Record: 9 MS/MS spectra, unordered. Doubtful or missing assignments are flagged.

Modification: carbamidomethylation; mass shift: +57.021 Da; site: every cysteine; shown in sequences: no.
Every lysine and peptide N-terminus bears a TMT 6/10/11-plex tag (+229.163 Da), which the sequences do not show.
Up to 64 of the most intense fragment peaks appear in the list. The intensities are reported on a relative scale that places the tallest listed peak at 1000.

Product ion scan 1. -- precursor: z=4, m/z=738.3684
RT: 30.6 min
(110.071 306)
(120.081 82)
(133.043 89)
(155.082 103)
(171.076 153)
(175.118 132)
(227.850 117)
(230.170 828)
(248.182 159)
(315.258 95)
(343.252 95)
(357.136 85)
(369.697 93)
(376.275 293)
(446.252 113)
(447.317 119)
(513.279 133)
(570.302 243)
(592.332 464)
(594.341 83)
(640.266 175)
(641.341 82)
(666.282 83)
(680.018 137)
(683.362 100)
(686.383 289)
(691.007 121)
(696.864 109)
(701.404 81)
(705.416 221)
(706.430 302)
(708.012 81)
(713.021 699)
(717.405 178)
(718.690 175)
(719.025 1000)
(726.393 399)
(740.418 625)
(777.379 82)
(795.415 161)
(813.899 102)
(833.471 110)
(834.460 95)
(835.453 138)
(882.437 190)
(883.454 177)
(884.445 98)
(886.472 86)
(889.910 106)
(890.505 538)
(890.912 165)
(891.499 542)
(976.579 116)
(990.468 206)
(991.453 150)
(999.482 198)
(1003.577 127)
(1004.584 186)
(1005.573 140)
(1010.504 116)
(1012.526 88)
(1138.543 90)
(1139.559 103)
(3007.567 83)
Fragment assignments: y1 +R 175.118, y5 513.279, y6 +G 570.302, y7 +A 641.341, y8++ +P 369.697, y9 +G 795.415, y10 +S 882.437, y12 +GA 1010.504, y13 +Q 1138.543, b4 592.332, b5 +L 705.416, b6 +Q 833.471, b7 +G 890.505, b8 +L 1003.577, immonium F 120.081, cleaved tag 230.170
Rank 1: GFTGLQGLP(ox)GPP(ox)GP(ox)SGDQGASGPAGPSGPR (15%); else GFTGLQGLP(ox)GP(ox)P(ox)GPSGDQGASGPAGPSGPR (15%); else something else (70%)
Positional isomers that this scan does not fully resolve.

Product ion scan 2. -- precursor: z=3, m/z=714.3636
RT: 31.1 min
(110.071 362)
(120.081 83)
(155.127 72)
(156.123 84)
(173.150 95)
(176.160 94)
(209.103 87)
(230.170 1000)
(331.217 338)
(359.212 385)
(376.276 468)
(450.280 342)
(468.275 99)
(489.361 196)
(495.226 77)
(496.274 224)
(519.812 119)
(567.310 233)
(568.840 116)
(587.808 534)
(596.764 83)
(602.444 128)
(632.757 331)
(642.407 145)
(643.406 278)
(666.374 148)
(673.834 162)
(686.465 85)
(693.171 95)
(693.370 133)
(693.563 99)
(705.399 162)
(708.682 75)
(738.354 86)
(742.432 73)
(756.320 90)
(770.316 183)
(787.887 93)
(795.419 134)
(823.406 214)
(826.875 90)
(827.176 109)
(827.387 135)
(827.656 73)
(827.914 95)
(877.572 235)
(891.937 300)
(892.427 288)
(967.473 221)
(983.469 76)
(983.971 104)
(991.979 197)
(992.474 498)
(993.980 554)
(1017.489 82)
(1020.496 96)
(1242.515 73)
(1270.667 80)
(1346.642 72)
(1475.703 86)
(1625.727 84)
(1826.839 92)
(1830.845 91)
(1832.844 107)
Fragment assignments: y1 +K 376.276, y2 +L 489.361, y3 +L 602.444, y5 +FQ 877.572, y7++ +CD(na) 587.808, y9 +GD 1346.642, y9++ 673.834, y10 +E 1475.703, y10++ 738.354, y11++ +V 787.887, y12++ +A 823.406, y13++ +H 891.937, b1 +E 359.212, b2 +H 496.274, b3 +A 567.310, b4 +V 666.374, b5 +E 795.419, b7 +GD 967.473, b9++ +CD(na) 632.757, b11++ +FQ 770.316, a1 331.217, a2 468.275, parent-NH3+++ 708.682, internal-HA 209.103, immonium H 110.071, immonium F 120.081, cleaved tag 230.170
Rank 1: EHAVEGDCDFQLLK plus a sodium ion in place of a proton (+21.982 Da), site not determined (90%)

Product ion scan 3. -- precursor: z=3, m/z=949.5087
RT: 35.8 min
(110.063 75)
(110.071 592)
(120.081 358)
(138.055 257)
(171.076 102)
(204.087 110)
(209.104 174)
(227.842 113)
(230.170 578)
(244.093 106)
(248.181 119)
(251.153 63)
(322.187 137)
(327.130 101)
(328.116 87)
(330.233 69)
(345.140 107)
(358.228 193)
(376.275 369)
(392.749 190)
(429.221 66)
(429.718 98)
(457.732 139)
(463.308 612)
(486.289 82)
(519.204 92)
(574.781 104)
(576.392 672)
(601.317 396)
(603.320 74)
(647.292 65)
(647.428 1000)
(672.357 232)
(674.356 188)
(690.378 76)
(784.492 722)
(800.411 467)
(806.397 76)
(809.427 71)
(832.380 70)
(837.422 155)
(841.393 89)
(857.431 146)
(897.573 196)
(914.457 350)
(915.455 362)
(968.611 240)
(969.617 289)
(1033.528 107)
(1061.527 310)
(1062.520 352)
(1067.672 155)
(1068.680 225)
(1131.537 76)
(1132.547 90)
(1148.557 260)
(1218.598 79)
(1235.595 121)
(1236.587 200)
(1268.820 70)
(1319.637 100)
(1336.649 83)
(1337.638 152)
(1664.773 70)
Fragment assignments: y1 +K 376.275, y2 +S 463.308, y3 +L 576.392, y4 +A 647.428, y5 +H 784.492, y5++ 392.749, y6 +L 897.573, y7 +A 968.611, y8 +V 1067.672, b1 +Q 358.228, b2 +Q 486.289, b3 +N(deam) 601.317, b4 +A 672.357, b5 +Q 800.411, b6 +G 857.431, b7 +G 914.457, b8 +F 1061.527, b9 +S 1148.557, b10 +S 1235.595, b11 +T 1336.649, b9-NH3 1131.537, a1 330.233, a8 1033.528, internal-HA 209.104, internal-QN(deam) 244.093, internal-LH 251.153, internal-ALH 322.187, internal-TQD-H2O 327.130, internal-TQD 345.140, immonium H 110.071, immonium F 120.081, cleaved tag 230.170, b7 iso1 915.455, y7 iso1 969.617, b9-NH3 iso1 1132.547
Rank 1: QQN(deam)AQGGFSSTQDTVVALHALSK (98%)
Mass error: +2.3 ppm; Cleavages seen: 19 of 22

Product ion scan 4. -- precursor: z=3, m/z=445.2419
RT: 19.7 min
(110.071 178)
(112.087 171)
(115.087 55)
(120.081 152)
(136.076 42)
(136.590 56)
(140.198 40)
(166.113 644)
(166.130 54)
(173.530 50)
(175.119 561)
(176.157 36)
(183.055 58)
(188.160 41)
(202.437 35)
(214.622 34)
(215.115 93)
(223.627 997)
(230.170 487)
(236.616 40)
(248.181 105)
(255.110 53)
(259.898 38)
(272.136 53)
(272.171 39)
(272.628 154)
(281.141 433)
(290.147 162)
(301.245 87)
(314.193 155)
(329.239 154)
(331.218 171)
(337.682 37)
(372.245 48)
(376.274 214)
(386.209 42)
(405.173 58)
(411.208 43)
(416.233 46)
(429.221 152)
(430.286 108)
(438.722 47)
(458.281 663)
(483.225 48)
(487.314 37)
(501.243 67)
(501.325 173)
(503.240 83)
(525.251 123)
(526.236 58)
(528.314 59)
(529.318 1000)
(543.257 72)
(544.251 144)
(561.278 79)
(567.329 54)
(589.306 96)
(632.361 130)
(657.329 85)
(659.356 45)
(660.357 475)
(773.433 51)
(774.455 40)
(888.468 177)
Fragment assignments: y1 +R 175.119, y2 +R 331.218, y2++ 166.113, y3++ +D 223.627, y4 +N(deam) 561.278, y4++ 281.141, y5++ +L 337.682, y7++ +AM 438.722, y8++ +E 503.240, b1 +V 329.239, b2 +E 458.281, b3 +A 529.318, b4 +M 660.357, b6 +LN(deam) 888.468, y2-NH3 314.193, y3-NH3 429.221, y3-H2O++ 214.622, y3-NH3++ 215.115, y4-H2O 543.257, y4-NH3 544.251, y4-H2O++ 272.136, y4-NH3++ 272.628, y5-NH3 657.329, a1 301.245, a2 430.286, a3 501.325, a4 632.361, immonium R-NH3 112.087, cleaved tag 230.170
Rank 1: VEAMLN(deam)DRR (99%)
Mass error: +1.2 ppm; Cleavages seen: 8 of 8

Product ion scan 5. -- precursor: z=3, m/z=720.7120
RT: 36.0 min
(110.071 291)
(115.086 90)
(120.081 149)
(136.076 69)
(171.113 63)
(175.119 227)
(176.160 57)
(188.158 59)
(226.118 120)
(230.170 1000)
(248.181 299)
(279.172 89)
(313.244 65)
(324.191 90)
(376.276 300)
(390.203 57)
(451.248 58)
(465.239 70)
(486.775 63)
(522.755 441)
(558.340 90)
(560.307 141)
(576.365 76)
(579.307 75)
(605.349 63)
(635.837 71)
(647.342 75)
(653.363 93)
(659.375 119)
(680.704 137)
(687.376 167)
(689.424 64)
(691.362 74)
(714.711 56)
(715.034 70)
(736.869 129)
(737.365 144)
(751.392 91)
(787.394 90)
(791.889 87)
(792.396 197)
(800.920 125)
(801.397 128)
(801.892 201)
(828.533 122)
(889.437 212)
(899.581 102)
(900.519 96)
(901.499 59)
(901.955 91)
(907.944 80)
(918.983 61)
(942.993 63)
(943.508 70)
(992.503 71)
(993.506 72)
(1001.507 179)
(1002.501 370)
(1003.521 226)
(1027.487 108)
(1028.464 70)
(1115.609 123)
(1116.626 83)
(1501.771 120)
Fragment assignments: y1 +R 175.119, y5 558.340, y6 +E 687.376, y8 +SD 889.437, y10 +IL 1115.609, b5++ 465.239, b6++ +D 522.755, b7++ +I 579.307, b8++ +L 635.837, b10++ +SD 736.869, b11++ +E 801.397, b13++ +VN 907.944, b6-NH3 1027.487, b11-H2O++ 792.396, parent-NH3+++ 714.711, cleaved tag 230.170, b10++ iso1 737.365, b11++ iso1 801.892
Rank 1: NNRWEDILSDEVNVAR as its M+1 isotope (90%)
Cleavages seen: 8 of 15

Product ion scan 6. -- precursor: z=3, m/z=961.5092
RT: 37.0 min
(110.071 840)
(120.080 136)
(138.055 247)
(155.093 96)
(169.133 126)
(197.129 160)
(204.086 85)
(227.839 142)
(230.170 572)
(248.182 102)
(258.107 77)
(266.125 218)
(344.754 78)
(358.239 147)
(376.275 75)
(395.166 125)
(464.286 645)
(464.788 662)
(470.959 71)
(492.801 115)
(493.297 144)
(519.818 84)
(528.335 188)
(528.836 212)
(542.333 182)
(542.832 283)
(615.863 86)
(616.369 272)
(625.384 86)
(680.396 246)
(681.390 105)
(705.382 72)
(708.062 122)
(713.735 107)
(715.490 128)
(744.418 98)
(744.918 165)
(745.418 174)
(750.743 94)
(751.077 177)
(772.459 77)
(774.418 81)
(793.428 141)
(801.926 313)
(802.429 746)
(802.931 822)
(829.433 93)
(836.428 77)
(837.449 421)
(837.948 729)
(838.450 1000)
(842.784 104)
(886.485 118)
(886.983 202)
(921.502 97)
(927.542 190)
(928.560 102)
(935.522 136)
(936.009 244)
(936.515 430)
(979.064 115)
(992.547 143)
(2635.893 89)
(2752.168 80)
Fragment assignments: b2 +QK 715.490, b4++ +PD 464.286, b5++ +G 492.801, b6++ +V 542.333, b7++ +F 615.863, b9++ +QE 744.418, b10++ +D 801.926, b11++ +A 837.449, b13++ +PV 935.522, y8-CH4SO 836.428, b10-NH3++ 793.428, internal-HQE 395.166, immonium H 110.071, immonium F 120.080, cleaved tag 230.170, b4++ iso1 464.788, b9++ iso1 744.918, b9++ iso2 745.418, b11++ iso1 837.948, b11++ iso2 838.450
Rank 1: QKPDGVFQEDAPVIHQEM(ox)IGGL (60%); else QKPDGVFQEDAPVIH(ox)QEMIGGL (5%); else QKPDGVFQEDAP(ox)VIHQEMIGGL (5%); else something else (30%)
Positional isomers that this scan does not fully resolve.

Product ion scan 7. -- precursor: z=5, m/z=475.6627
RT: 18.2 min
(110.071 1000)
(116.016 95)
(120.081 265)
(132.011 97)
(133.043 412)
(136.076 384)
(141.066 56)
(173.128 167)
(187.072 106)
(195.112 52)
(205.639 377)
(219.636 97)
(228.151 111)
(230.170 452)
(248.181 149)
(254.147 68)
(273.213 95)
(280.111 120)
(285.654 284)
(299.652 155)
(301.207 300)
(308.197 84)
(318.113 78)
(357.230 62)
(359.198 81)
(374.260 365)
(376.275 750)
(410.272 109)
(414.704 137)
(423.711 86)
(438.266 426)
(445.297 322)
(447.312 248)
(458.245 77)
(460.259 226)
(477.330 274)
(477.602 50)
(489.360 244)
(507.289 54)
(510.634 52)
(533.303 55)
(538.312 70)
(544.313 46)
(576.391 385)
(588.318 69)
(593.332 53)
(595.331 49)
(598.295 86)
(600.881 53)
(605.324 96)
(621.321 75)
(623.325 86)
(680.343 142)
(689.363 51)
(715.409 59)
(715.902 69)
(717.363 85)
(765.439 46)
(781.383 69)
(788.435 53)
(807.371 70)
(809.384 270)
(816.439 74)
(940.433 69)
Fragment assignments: y1 +K 376.275, y2 +I 489.360, y3 +S 576.391, y4++ +H 357.230, y8++ 715.409, b1 +A 301.207, b2 +H 438.266, b2++ 219.636, b3 +C 598.295, b3++ 299.652, b5++ +FT 423.711, b5-H2O++ 414.704, a1 273.213, a2 410.272, internal-DDK 588.318, internal-DDKE 717.363, immonium H 110.071, immonium F 120.081, immonium C(cam) 133.043, cleaved tag 230.170
Rank 1: AHCFTVDDKEHSIK (99%)
Mass error: +2.2 ppm; Cleavages seen: 9 of 13

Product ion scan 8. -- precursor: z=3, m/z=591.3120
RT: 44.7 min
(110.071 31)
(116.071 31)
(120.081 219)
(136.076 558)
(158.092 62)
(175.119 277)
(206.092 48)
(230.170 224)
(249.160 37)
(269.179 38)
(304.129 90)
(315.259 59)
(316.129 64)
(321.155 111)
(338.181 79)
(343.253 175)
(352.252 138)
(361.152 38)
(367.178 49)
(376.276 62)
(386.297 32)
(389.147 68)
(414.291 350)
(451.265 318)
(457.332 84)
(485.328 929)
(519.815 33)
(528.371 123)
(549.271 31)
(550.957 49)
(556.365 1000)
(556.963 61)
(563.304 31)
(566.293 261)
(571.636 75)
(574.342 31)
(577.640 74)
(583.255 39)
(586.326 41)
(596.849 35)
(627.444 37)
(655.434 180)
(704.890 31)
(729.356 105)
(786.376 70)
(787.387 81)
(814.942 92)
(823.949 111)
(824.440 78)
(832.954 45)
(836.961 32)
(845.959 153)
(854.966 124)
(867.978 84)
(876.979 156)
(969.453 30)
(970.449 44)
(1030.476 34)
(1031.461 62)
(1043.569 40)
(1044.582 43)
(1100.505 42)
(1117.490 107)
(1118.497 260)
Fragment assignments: y1 +R 175.119, y2 +Y 338.181, y3 +L 451.265, y4 +D 566.293, y5 +Y 729.356, y6 +G 786.376, y9 +SN(-nh3)F 1117.490, b1 +L 343.253, b2 +A 414.291, b3 +A 485.328, b4 +A 556.365, b5 +V 655.434, b9 1043.569, y1-NH3 158.092, y2-NH3 321.155, y4-NH3 549.271, a1 315.259, a2 386.297, a3 457.332, a4 528.371, internal-SN(-nh3)FG 389.147, immonium F 120.081, immonium Y 136.076, cleaved tag 230.170
Rank 1: LAAAVSN(-nh3)FGYDLYR (70%); else something else (30%)

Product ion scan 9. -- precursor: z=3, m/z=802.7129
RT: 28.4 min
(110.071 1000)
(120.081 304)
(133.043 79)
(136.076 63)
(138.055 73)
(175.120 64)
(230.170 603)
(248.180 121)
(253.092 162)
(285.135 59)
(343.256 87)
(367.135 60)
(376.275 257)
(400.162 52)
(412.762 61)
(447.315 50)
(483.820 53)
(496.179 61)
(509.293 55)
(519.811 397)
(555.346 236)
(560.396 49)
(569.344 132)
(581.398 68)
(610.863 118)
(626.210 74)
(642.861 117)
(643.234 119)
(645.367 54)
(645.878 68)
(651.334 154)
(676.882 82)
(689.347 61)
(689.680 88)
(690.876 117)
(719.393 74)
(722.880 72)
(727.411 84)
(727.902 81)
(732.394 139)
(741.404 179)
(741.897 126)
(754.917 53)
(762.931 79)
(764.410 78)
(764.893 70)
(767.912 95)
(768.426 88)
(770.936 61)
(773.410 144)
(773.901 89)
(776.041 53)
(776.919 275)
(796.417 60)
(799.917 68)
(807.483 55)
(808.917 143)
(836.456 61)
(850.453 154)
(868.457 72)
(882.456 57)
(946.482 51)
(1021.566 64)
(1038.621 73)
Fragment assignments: y5 643.234, b1 +L 343.256, b5++ 412.762, b7 +VD 1038.621, b7++ 519.811, b8++ +V 569.344, b9++ +M(ox) 642.861, b10++ +C 722.880, b11++ +T 773.410, b12++ +A 808.917, b13++ +F 882.456, y5-NH3 626.210, b3-NH3 581.398, b5-NH3 807.483, b11-H2O++ 764.410, b11-NH3++ 764.893, b12-H2O++ 799.917, internal-HDN 367.135, internal-FHD 400.162, internal-HDNE 496.179, immonium H 110.071, immonium F 120.081, immonium C(cam) 133.043, cleaved tag 230.170
Rank 1: LVRPEVDVM(ox)CTAFHDNEE (99%)
Mass error: -1.1 ppm; Cleavages seen: 9 of 17

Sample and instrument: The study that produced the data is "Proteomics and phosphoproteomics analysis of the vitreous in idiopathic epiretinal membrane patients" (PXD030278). The sample material stems from Homo sapiens. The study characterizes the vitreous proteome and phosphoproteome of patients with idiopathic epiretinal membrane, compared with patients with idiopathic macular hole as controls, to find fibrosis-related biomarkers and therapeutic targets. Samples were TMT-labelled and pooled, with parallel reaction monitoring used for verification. The digesting enzyme was trypsin. Note that the data were acquired on Orbitrap Exploris 480 with HCD fragmentation.